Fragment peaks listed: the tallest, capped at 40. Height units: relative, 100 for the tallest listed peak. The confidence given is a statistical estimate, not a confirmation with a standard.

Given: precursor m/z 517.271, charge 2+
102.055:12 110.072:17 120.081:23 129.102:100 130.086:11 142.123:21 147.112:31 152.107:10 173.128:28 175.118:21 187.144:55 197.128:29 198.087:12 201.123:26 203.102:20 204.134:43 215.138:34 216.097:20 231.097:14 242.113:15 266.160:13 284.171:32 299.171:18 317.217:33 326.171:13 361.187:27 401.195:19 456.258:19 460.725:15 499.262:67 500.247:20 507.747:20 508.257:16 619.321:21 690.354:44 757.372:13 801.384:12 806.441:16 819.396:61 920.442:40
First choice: LTEAYTAHK [99%]
PTMs: none
Cleavages seen: 7 of 8
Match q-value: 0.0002
Measured neutral mass: 1032.527 Da
Peak labels:
102.055 12 imm. E
110.072 17 imm. H
120.081 23 unknown
129.102 100 y1-H2O
130.086 11 y1-NH3
142.123 21 unknown
147.112 31 y1
152.107 10 unknown
173.128 28 unknown
175.118 21 unknown
187.144 55 a2
197.128 29 b2-H2O
198.087 12 unknown
201.123 26 unknown
203.102 20 internal TE-CO
204.134 43 unknown
215.138 34 b2
216.097 20 unknown
231.097 14 internal TE
242.113 15 unknown
266.160 13 y2-H2O
284.171 32 y2
299.171 18 unknown
317.217 33 unknown
326.171 13 b3-H2O
361.187 27 unknown
401.195 19 y7-H2O²⁺
456.258 19 y4
460.725 15 y8²⁺
499.262 67 unknown
500.247 20 unknown
507.747 20 unknown
508.257 16 precursor-H2O²⁺
619.321 21 y5
690.354 44 y6
757.372 13 unknown
801.384 12 y7-H2O
806.441 16 unknown
819.396 61 y7
920.442 40 y8

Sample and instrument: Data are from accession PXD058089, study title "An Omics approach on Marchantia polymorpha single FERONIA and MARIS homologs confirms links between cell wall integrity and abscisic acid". Derived from Marchantia polymorpha. Experimental condition: run type: fraction series; material: thallus with rhizoids; pooled conditions: Tak-1, Tak-2, Mpfer-1, Mpmri-1; extract: strong cation exchange fractionation; fraction: SCX fraction 7. The protein sample was treated with trypsin for digestion. The mass spectrometer used was Q Exactive Plus, with HCD as the fragmentation method.